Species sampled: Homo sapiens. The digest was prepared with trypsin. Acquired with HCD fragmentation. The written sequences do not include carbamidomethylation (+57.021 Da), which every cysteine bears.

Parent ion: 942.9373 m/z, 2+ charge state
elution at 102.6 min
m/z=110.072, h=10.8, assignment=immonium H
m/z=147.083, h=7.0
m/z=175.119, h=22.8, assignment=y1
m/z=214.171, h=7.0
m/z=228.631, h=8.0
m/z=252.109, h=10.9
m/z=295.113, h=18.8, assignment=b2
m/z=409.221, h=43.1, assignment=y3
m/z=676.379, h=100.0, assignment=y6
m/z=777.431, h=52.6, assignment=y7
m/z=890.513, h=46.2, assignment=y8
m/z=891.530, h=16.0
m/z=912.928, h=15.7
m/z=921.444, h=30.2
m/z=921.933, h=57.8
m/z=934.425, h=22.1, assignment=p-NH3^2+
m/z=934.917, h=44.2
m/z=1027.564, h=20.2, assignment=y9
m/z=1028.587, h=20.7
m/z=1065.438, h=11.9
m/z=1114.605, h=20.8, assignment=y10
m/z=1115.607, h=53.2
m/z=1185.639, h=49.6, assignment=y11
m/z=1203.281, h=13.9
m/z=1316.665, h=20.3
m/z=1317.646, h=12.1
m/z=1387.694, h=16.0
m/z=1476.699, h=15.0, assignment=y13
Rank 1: [+43.0058]-HNNCMASHLTPAVYAR [0.99]
Modifications: carbamylation on the N-terminus
Chemical formula: C78H121N27O24S2
Theoretical neutral mass: 1883.8519 Da
Backbone bonds with an ion: 10 of 15
From protein: Creatine kinase U-type, mitochondrial (CKMT1A, P12532)
Residues whose order the peaks leave open: H1-N2, C4-M5, P11-V13, Y14-A15